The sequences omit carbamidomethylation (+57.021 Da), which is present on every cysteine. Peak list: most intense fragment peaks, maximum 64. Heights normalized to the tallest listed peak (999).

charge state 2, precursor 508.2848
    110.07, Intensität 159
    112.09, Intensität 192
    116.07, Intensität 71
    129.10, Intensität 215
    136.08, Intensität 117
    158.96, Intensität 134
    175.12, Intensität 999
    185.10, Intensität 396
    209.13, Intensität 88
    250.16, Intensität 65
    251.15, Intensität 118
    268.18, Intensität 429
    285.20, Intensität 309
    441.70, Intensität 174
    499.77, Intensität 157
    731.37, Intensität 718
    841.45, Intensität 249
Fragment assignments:
175.12,y1
731.37,y7
285.20,b2
841.45,b8
268.18,b2-17
499.77,p-17^2+
112.09,immonium R-17
Plausible peptides:
- KRPSGISDR [65%]

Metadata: The sample was sourced from Rattus norvegicus. The sample: method: nanoLC-MS/MS, data-dependent acquisition, label-free. The digestion used trypsin.